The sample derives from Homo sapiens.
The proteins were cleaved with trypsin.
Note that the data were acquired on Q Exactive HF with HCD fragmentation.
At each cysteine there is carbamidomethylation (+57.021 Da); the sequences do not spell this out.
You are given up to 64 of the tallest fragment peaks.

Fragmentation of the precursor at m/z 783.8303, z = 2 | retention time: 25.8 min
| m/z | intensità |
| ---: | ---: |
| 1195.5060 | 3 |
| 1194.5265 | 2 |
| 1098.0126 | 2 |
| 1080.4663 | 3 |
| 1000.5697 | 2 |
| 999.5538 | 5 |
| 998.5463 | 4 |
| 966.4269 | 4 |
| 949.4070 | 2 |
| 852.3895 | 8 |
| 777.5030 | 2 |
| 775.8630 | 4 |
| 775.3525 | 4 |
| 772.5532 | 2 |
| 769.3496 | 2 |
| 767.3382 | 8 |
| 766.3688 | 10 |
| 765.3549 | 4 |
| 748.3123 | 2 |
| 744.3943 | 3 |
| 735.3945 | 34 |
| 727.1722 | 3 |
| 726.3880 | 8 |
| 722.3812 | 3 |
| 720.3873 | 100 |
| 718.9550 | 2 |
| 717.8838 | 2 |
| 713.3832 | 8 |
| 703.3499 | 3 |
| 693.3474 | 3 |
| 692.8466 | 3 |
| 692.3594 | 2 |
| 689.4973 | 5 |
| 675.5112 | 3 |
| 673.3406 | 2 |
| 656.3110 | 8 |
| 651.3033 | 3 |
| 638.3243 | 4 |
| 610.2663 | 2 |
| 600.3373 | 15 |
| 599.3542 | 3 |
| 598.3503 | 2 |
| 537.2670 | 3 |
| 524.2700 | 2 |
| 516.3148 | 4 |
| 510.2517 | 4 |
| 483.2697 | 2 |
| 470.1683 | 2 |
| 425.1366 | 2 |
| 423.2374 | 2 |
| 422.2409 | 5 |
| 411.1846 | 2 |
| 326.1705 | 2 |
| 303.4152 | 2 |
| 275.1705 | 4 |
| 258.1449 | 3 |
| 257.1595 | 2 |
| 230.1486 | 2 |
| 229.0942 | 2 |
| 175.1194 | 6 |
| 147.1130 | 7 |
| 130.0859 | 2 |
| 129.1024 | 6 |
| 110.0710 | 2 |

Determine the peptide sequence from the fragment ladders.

Neutral precursor mass: 1565.646 Da, from m/z 783.8303 at charge 2+.

Beginning at water plus a proton (19.018), read the y ions from the C-terminus:
y1 147.1130: +128.0952 = K
y2 275.1705: +128.0575 = Q
y3 422.2409: +147.0704 = F
y4 537.2670: +115.0261 = D
y5 651.3033: +114.0363 = N
y6 765.3549: +114.0516 = N
y7 852.3895: +87.0346 = S
y8 966.4269: +114.0374 = N
y9 1080.4663: +114.0394 = N
y10 1194.5265: +114.0602 = N
Final y -> MH+: 372.13 = an unassigned stretch

That gives (372.13 Da)NNNSNNDFQK; these steps do not settle the rest.

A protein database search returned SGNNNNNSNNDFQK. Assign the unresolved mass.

SGNN weighs 372.139, for the gap of 372.13.
The whole peptide comes to 1565.645 Da, against 1565.646 measured.

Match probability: 0.99
Peaks accounted for: y1 = 147.1130, y2 = 275.1705, y3 = 422.2409, y4 = 537.2670, y5 = 651.3033, y6 = 765.3549, y7 = 852.3895, y8 = 966.4269, y9 = 1080.4663, y10 = 1194.5265, y1-H2O = 129.1024, y1-NH3 = 130.0859, y2-H2O = 257.1595, y2-NH3 = 258.1449, y6-NH3 = 748.3123, y8-NH3 = 949.4070, b5-NH3 = 470.1683